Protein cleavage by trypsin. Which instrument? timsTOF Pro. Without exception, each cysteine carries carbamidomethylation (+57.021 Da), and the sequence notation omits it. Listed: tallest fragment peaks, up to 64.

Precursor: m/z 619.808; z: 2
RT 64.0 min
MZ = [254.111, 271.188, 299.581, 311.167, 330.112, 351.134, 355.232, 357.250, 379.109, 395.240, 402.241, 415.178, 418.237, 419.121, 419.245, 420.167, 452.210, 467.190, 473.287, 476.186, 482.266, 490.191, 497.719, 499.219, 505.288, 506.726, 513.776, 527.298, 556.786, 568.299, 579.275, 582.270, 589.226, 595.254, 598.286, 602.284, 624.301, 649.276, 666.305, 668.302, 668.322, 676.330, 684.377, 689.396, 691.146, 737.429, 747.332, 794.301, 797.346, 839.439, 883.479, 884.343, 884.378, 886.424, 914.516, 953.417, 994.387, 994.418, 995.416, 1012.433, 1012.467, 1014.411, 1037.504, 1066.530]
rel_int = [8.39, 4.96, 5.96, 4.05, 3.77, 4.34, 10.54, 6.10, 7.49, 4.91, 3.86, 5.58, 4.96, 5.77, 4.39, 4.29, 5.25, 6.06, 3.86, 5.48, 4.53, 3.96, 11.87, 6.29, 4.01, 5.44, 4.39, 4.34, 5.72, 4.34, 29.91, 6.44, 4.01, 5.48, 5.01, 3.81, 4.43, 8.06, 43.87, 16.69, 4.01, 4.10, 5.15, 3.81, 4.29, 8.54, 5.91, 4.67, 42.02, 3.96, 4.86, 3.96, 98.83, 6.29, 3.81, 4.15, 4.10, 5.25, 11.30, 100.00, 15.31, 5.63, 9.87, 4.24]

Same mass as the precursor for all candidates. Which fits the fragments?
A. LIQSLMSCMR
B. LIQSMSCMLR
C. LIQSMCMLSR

Best fit: B
Matched b and y ion counts: 5 for A, 8 for B and 6 for C.

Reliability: 99%
Identified fragments: y(8) (1012.433), y(7) (884.378), y(5) (666.305), y(6) (797.346), y(4) (579.275), y(8)-18^2+ (497.719), y(8)-17 (995.416), b(3) (355.232), y(5)-17 (649.276), int MSC (379.109), y(8)^2+ (506.726), y(8)-18 (994.418), y(3) (419.245)